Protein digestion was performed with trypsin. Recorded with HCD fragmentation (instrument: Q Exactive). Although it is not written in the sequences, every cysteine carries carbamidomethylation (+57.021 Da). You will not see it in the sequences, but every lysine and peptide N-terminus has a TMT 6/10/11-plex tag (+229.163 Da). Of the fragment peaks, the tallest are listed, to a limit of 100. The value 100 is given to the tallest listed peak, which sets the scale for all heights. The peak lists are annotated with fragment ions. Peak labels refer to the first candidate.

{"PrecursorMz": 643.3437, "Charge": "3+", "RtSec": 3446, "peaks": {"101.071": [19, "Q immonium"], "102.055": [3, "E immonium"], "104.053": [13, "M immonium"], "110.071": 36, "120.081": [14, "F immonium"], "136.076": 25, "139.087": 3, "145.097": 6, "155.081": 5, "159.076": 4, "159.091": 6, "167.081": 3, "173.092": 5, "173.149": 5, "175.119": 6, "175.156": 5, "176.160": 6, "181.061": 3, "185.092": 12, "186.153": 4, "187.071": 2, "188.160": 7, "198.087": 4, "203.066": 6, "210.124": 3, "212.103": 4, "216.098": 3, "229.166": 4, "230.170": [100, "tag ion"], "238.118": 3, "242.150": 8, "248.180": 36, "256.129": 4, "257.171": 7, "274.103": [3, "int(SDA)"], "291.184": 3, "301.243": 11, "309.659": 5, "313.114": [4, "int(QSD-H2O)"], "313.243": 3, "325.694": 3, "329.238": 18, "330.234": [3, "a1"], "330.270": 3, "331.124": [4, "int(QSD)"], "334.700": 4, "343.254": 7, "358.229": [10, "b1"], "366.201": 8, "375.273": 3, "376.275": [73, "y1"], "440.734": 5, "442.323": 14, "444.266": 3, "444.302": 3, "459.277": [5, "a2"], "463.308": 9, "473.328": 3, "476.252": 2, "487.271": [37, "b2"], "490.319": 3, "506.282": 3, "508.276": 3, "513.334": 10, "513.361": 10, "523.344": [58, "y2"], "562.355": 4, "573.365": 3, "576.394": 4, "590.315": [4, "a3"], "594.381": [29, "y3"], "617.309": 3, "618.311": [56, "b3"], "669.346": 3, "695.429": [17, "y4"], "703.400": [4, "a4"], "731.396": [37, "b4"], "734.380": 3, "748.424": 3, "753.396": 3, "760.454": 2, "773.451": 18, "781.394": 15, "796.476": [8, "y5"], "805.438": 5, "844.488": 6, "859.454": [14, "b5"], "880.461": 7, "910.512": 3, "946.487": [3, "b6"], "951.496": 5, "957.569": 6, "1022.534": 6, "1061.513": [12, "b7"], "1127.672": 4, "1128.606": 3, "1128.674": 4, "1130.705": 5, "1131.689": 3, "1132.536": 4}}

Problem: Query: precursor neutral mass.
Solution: 1927.009 Da, which is the difference m/z − 1.00728 multiplied by 3.

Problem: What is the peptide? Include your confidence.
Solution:
- QEMLQSDATTAFK (99%)
Likely also present: VLAPNWK, charge 2, m/z 643.40; its peaks: 442.323 b2 | 513.361 b3 | 562.355 y2 | 773.451 y4 | 844.488 y5 | 957.569 y6